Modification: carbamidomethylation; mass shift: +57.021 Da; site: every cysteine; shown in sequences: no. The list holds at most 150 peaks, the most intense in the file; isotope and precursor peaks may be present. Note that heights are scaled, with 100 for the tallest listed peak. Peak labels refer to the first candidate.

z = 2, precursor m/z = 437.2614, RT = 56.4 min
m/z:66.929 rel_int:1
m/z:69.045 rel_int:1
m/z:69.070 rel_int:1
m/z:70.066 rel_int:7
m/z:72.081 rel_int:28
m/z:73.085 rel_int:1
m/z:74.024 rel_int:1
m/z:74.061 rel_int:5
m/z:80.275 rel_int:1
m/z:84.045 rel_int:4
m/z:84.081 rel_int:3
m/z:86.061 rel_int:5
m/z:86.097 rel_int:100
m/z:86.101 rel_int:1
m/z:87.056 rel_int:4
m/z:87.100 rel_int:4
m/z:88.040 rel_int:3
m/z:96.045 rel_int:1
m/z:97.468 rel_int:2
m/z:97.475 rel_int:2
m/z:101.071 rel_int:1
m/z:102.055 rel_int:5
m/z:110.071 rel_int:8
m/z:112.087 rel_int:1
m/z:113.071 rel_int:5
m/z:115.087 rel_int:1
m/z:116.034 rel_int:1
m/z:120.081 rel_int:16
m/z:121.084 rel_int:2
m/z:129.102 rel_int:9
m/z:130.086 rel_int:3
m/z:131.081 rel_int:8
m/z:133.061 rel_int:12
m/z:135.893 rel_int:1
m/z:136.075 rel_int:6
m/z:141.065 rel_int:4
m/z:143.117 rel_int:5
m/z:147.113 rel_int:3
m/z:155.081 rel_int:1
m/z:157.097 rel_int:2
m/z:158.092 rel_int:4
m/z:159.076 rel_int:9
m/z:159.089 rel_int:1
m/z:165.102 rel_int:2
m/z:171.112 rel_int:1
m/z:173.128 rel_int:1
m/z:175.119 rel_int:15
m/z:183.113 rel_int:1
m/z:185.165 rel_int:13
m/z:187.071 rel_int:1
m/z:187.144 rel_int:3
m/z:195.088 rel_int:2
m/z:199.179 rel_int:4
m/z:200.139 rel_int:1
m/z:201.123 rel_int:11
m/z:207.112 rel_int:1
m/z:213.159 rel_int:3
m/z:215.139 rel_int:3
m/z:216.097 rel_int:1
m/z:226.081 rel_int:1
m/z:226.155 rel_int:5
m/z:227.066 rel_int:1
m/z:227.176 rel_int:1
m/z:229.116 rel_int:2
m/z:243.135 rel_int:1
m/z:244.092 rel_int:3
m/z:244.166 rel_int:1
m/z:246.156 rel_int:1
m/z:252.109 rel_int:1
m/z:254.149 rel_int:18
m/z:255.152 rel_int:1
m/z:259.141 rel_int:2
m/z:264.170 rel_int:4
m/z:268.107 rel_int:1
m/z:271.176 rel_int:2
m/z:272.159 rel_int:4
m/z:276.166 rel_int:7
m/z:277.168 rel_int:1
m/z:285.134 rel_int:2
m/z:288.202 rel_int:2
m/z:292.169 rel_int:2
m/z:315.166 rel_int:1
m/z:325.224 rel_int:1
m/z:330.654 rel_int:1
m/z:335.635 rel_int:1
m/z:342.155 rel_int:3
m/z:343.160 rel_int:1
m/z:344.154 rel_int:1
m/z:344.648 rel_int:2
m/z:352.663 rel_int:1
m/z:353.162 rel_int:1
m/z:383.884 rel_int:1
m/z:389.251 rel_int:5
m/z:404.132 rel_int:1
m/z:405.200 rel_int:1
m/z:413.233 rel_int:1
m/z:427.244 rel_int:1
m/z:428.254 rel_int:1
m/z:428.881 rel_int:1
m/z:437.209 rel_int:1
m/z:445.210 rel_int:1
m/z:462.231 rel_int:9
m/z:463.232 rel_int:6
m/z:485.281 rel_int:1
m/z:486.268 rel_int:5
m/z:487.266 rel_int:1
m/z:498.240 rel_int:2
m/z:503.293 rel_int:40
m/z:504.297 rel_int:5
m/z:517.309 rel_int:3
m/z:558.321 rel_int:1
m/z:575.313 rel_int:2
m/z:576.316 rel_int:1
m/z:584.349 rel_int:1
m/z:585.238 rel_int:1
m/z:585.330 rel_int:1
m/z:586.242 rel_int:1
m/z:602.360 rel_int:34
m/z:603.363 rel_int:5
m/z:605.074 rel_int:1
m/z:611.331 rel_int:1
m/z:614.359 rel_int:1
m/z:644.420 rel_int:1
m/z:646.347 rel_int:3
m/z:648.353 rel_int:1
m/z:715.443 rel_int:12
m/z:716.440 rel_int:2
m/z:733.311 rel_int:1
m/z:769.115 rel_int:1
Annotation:
175.119: y1
288.202: y2
389.251: y3
503.293: y4
602.360: y5
715.443: y6
159.076: b2
272.159: b3
158.092: y1-NH3
271.176: y2-NH3
485.281: y4-H2O
486.268: y4-NH3
584.349: y5-H2O
585.330: y5-NH3
141.065: b2-H2O
254.149: b3-H2O
131.081: a2
244.166: a3
428.254: precursor-H2O++
185.165: internal LV-CO
187.144: internal TL-CO
213.159: internal LV
215.139: internal TL
216.097: internal NT
315.166: internal VNT
72.081: Imm-V
74.061: Imm-T
86.097: Imm-L/I
87.056: Imm-N
112.087: Imm-R-NH3
73.085: Imm-V 13C
87.100: Imm-L/I 13C
255.152: b3-H2O 13C
487.266: y4-NH3 13C
504.297: y4 13C
603.363: y5 13C
716.440: y6 13C
Proposed peptides:
1. GTLVNTLR (prob. 99%)
Calculated monoisotopic mass: 872.5080 Da; Matched intensity: 61%; Bond coverage: 6 of 7; Residues the ladder does not order: G1-T2

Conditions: The sample material stems from Mus musculus. Conditions of this sample: genotype: wild type. Digestion of the proteins employed trypsin. Instrument: Q Exactive Plus; fragmentation: HCD.